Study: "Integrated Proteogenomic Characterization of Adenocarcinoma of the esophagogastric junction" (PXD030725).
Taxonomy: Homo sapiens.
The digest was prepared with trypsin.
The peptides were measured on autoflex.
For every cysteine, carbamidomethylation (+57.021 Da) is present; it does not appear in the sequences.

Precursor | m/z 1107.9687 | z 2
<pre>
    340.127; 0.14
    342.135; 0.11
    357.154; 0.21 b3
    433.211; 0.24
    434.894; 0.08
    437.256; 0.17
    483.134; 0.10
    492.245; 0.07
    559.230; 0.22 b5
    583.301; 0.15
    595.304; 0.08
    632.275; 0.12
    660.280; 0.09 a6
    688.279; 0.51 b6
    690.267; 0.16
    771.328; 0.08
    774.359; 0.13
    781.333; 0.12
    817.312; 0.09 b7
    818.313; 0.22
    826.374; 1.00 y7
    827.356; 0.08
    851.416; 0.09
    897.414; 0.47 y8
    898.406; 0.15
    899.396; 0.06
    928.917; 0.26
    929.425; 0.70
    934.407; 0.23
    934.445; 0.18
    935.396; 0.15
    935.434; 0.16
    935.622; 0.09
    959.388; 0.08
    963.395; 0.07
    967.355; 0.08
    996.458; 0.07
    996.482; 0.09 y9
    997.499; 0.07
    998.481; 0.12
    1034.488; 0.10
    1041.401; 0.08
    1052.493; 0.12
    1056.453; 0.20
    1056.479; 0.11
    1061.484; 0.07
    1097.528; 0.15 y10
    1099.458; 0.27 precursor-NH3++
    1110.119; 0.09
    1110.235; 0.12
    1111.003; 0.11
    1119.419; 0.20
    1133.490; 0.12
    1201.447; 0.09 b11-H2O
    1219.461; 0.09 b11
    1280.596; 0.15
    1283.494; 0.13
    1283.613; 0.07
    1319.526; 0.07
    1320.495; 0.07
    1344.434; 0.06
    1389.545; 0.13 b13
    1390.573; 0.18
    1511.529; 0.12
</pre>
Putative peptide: CPVAMEEADDTVAPSSTFCK (fairly confident)
Modifications: only the fixed ones
Intensity explained: 33%
Backbone bonds with an ion: 8 of 19
Source protein: Beta-arrestin-1 (ARRB1, P49407)
Protein's organism: Homo sapiens
Neutral mass: 2213.923 Da
Order taken from the database: C1-V3, A4-M5, A8-D10, P14-K20